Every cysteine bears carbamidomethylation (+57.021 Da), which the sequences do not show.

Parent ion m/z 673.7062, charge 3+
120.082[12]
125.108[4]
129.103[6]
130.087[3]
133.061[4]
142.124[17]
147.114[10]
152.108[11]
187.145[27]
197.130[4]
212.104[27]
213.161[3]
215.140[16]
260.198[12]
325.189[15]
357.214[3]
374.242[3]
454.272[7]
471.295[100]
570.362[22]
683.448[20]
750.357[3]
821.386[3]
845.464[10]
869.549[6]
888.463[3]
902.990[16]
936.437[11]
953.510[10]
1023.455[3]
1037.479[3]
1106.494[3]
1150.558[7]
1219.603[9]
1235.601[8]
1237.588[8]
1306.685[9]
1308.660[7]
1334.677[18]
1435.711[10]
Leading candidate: LTDASRPFFDSVIVPNLK
Reliability: 99%
Alternatives: none found
Modifications: none | Formula: C93H147N23O27 | Calculated monoisotopic mass: 2018.0837 Da | Mass error: +6.5 ppm | Share of listed intensity explained: 72% | Bonds covered: 11 of 17 | From protein: Phenolic glucoside malonyltransferase 1 (PMAT1, Q940Z5) | Position in protein: 54-71 | Neutral mass: 2018.097 Da
Assigned peaks: 471.30 (y4); 187.15 (a2); 212.10 (internal PN); 570.36 (y5); 683.45 (y6); 902.99 (y16²⁺); 215.14 (b2); 325.19 (internal PNL); 120.08 (immonium F); 260.20 (y2); 953.51 (y17²⁺); 147.11 (y1); 1237.59 (b11); 1150.56 (b10); 454.27 (y4-NH3); 129.10 (y1-H2O); 869.55 (y8); 197.13 (b2-H2O); 888.46 (b8); 357.21 (y3-NH3); 374.24 (y3); 130.09 (y1-NH3); 213.16 (internal VI)

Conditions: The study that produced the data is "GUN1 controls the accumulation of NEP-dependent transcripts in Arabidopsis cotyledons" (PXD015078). The sample comes from Arabidopsis thaliana. Recorded for this sample: strain: Col-0; genotype: wild type; material: seedlings (cotyledons); treatment: lincomycin; time: 6 days after sowing; extract: soluble protein fraction. The protease here was trypsin. Run on Q Exactive.